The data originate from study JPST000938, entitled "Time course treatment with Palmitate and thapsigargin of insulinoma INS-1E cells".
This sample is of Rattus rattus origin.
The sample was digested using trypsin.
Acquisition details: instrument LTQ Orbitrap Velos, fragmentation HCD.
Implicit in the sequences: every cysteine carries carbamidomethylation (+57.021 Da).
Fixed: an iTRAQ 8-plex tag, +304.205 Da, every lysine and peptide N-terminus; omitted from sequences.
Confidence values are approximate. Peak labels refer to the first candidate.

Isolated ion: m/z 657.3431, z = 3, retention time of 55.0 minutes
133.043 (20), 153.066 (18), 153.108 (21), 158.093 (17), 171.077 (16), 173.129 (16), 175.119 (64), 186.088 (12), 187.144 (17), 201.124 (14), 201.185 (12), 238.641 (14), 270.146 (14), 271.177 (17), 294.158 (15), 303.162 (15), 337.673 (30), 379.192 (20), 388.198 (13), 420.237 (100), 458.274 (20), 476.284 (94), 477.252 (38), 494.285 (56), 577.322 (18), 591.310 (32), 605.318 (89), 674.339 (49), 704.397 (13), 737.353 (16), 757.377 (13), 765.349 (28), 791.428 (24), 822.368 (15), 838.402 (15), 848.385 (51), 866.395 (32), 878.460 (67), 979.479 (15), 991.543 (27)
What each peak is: 175.119 = y1 +R; 476.284 = y4 +STL; 238.641 = y4²⁺; 591.310 = y5 +D; 704.397 = y6 +L; 791.428 = y7 +S; 878.460 = y8 +S; 991.543 = y9 +I; 420.237 = b1 +D; 477.252 = b2 +G; 605.318 = b3 +Q; 765.349 = b4 +C; 866.395 = b5 +T; 979.479 = b6 +L; 158.093 = y1-NH3; 271.177 = y2-NH3; 458.274 = y4-H2O; 674.339 = y12-H2O²⁺; 848.385 = b5-H2O; 577.322 = a3; 737.353 = a4; 838.402 = a5; 173.129 = internal IS-CO; 186.088 = internal GQ; 201.124 = internal IS; 133.043 = C(cam) immonium
Top candidate: DGQCTLISSLDSTLR
Reliability: 0.99
Chemical formula: C74[13C]7H140N23[15N]O30S; Calculated monoisotopic mass: 1969.0093 Da; Error: -0.9 ppm; Matched intensity: 77%; Bond coverage: 12 of 14; Measured neutral mass: 1969.007 Da; Residues whose order the peaks leave open: S12-L14